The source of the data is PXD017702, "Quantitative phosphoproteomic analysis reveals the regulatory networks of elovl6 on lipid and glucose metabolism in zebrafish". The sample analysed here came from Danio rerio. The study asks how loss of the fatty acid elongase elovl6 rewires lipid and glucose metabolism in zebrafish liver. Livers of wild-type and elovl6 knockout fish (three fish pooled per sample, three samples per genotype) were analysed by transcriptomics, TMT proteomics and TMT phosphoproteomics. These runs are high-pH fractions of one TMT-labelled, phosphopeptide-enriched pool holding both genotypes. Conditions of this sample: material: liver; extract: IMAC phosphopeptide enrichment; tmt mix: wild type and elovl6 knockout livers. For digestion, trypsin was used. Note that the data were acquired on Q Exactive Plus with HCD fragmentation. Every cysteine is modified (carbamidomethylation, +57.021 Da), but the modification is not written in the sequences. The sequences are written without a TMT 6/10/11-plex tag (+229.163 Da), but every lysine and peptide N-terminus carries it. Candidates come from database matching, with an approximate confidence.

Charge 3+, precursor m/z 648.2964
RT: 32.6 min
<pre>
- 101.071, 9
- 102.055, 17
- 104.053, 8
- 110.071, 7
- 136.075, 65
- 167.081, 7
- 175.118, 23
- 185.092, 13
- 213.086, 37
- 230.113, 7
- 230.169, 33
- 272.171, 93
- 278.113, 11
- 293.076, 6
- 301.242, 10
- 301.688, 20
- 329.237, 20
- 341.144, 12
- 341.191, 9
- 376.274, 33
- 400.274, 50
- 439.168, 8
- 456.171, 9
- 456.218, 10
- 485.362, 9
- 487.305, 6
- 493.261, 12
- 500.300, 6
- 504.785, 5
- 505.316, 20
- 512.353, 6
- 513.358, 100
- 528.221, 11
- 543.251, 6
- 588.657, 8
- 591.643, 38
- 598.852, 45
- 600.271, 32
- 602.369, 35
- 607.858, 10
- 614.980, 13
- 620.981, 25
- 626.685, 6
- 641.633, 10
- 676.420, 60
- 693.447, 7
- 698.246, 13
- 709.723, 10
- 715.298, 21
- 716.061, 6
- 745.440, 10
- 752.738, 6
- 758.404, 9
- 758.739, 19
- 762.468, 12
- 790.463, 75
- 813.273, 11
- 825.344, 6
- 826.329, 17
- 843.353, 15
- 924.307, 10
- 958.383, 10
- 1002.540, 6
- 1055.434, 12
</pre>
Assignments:
y1 +R	175.118
y2 +P	272.171
y3 +S(+79.97)	439.168
y6 +GSD	698.246
y7 +D	813.273
b1 +V	329.237
b2 +A	400.274
b3 +L	513.358
b4 +Y	676.420
b5 +N	790.463
b7 +PD	1002.540
y3-H3PO4	341.191
y4-H3PO4	456.218
y5-H3PO4	543.251
y6-H3PO4	600.271
y7-H3PO4	715.298
y8-H3PO4	843.353
y8-NH3	924.307
y9-H3PO4	958.383
y10-H3PO4	1055.434
y10-H3PO4^2	528.221
a1	301.242
a3	485.362
a5	762.468
internal PD-CO	185.092
internal PD	213.086
internal YN	278.113
internal PDQ	341.144
internal PDQD	456.171
imm(Q)	101.071
imm(Y)	136.075
whole tag	230.169
First choice: VALYNPDQDGSDS(+79.97)PR, 0.99
Molecular formula: C76[13C]4H125N21[15N]O32P
Calculated mass: 1941.8672 Da
Cleavages seen: 11 of 14
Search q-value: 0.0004
Taxon: Danio rerio